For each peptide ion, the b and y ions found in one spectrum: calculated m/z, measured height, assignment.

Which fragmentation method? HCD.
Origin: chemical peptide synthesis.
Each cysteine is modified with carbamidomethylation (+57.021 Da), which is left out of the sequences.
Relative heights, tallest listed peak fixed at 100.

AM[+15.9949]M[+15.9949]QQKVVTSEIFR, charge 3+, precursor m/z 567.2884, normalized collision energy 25
175.119	4 "y1"
219.080	10 "b2"
322.187	4 "y2"
326.177	3 "y5++"
366.115	3 "b3"
375.667	22 "b6++"
376.701	7 "y6++"
425.202	52 "b7++"
426.235	3 "y7++"
435.271	14 "y3"
474.736	23 "b8++"
494.174	4 "b4"
525.260	10 "b9++"
539.816	7 "y9++"
564.314	15 "y4"
603.846	3 "y10++"
622.232	14 "b5"
633.297	1 "b11++"
651.346	44 "y5"
667.875	3 "y11++"
741.393	41 "y12++"
750.327	10 "b6"
752.394	100 "y6"
814.910	3 "y13++"
849.396	16 "b7"
851.462	38 "y7"
948.464	7 "b8"
950.531	5 "y8"

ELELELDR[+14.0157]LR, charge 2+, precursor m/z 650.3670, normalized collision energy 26
175.119	29 "y1"
243.134	16 "b2"
288.203	6 "y2"
343.719	13 "y5++"
372.177	23 "b3"
458.320	100 "y3"
464.782	49 "y7++"
485.261	6 "b4"
529.304	6 "y8++"
585.846	51 "y9++"
614.303	17 "b5"
686.431	5 "y5"
727.387	4 "b6"
842.414	39 "b7"
1012.531	5 "b8"
1125.615	22 "b9"

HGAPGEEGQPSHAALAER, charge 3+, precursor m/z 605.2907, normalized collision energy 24
195.088	14 "b2"
266.125	29 "b3"
476.254	43 "y9++"
568.794	14 "y11++"
774.874	100 "y15++"
810.392	29 "y16++"
838.903	43 "y17++"
863.364	29 "b9"
951.501	29 "y9"

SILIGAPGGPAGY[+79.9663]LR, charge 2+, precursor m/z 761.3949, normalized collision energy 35
175.119	8 "y1"
201.123	47 "b2"
288.203	1 "y2"
314.207	30 "b3"
407.186	1 "y7++"
484.223	28 "y9++"
484.313	1 "b5"
519.742	3 "y10++"
588.254	5 "y4"
659.291	1 "y5"
756.344	14 "y6"
813.365	15 "y7"
870.387	23 "y8"
967.440	100 "y9"
1038.477	5 "y10"
1095.498	46 "y11"
1208.582	8 "y12"
1321.666	4 "y13"

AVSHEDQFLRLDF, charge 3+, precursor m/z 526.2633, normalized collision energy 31
166.086	37 "y1"
171.113	27 "b2"
258.145	1 "b3"
281.113	10 "y2"
320.140	3 "b6++"
332.195	2 "y5++"
384.170	4 "b7++"
394.197	2 "y3"
395.204	6 "b4"
405.729	6 "y6++"
457.704	2 "b8++"
524.246	7 "b5"
550.298	47 "y4"
592.296	20 "b10++"
639.273	18 "b6"
648.838	5 "b11++"
660.323	14 "y10++"
663.382	100 "y5"
703.839	66 "y11++"
706.352	53 "b12++"
753.373	9 "y12++"
767.332	43 "b7"
810.451	53 "y6"
914.400	9 "b8"
938.509	5 "y7"
1053.536	7 "y8"
1182.579	11 "y9"
1183.585	7 "b10"

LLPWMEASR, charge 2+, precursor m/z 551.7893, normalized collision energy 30
175.119	1 "y1"
227.175	6 "b2"
333.188	3 "y3"
390.179	2 "y6++"
438.705	100 "y7++"
462.231	7 "y4"
495.247	2 "y8++"
593.271	33 "y5"
779.350	19 "y6"
876.403	36 "y7"

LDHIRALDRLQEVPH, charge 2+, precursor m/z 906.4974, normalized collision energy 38
156.077	64 "y1"
253.130	100 "y2"
352.198	3 "y3"
366.177	36 "b3"
467.759	2 "b8++"
479.261	5 "b4"
545.809	8 "b9++"
602.352	7 "b10++"
635.362	6 "b5"
666.381	16 "b11++"
667.370	2 "y11++"
706.399	19 "b6"
722.383	17 "y6"
723.912	53 "y12++"
730.902	44 "b12++"
780.436	8 "b13++"
792.442	79 "y13++"
819.484	5 "b7"
828.963	7 "b14++"
878.484	27 "y7"
934.510	31 "b8"
993.511	3 "y8"
1106.595	3 "y9"
1177.632	14 "y10"
1331.754	2 "b11"

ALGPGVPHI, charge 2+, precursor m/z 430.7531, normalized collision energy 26
132.102	2 "y1"
185.128	44 "b2"
242.150	14 "b3"
269.161	5 "y2"
310.182	74 "y6++"
338.692	63 "y7++"
366.214	94 "y3"
395.235	5 "y8++"
465.282	3 "y4"
495.293	1 "b6"
522.303	34 "y5"
619.356	29 "y6"
676.378	100 "y7"
789.462	1 "y8"

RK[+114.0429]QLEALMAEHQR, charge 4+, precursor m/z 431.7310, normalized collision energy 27
175.119	21 "y1"
200.127	5 "b2++"
220.622	6 "y3++"
264.156	24 "b3++"
295.485	4 "y7+++"
303.178	18 "y2"
320.662	22 "y5++"
320.698	8 "b4++"
385.219	11 "b5++"
386.182	79 "y6++"
399.246	7 "b2"
440.236	43 "y3"
442.724	54 "y7++"
478.243	100 "y8++"
527.305	40 "b3"
542.764	59 "y9++"
569.279	41 "y4"
599.306	25 "y10++"
640.316	83 "y5"
769.432	7 "b5"
771.357	80 "y6"
884.441	12 "y7"
955.478	8 "y8"

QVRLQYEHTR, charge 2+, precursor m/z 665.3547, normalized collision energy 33
175.119	100 "y1"
276.167	17 "y2"
384.235	17 "b3"
413.226	87 "y3"
527.775	20 "b8++"
542.268	17 "y4"
551.791	13 "y8++"
578.299	23 "b9++"
601.325	10 "y9++"
625.378	10 "b5"
705.331	33 "y5"
833.390	40 "y6"
917.484	93 "b7"
946.474	57 "y7"
1054.543	20 "b8"
1155.591	20 "b9"

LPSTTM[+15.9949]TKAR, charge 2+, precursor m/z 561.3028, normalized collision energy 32
175.119	8 "y1"
211.144	6 "b2"
246.156	2 "y2"
298.176	2 "b3"
412.718	4 "y7++"
456.234	7 "y8++"
475.299	3 "y4"
504.761	100 "y9++"
622.334	3 "y5"
723.382	6 "y6"
748.355	4 "b7"
824.429	8 "y7"
911.461	22 "y8"
1008.514	7 "y9"

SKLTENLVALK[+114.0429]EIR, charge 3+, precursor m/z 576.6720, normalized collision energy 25
175.119	11 "y1"
216.134	18 "b2"
288.203	12 "y2"
329.218	4 "b3"
330.195	6 "y4++"
337.179	5 "b6++"
386.737	22 "y5++"
393.721	17 "b7++"
417.246	20 "y3"
422.256	34 "y6++"
430.266	2 "b4"
443.256	11 "b8++"
471.790	12 "y7++"
478.774	7 "b9++"
559.309	3 "b5"
585.354	3 "y9++"
649.875	3 "y10++"
656.385	3 "b11++"
659.383	43 "y4"
673.352	20 "b6"
700.399	13 "y11++"
720.906	3 "b12++"
756.941	30 "y12++"
772.468	33 "y5"
777.448	5 "b13++"
786.436	58 "b7"
843.505	100 "y6"
885.504	19 "b8"
942.573	20 "y7"
956.541	23 "b9"
1069.625	7 "b10"

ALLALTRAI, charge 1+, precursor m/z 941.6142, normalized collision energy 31
185.128	21 "b2"
298.213	77 "b3"
359.240	11 "y3"
369.250	100 "b4"
460.288	11 "y4"
482.334	38 "b5"
583.381	15 "b6"
644.409	9 "y6"
739.482	98 "b7"
757.493	9 "y7"
810.520	23 "b8"

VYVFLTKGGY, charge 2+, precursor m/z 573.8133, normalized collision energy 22
263.139	100 "b2"
362.207	27 "b3"
442.747	11 "y8++"
509.276	4 "b4"
524.279	5 "y9++"
525.267	14 "y5"
622.360	4 "b5"
638.351	21 "y6"
785.419	55 "y7"
884.488	72 "y8"
1047.551	7 "y9"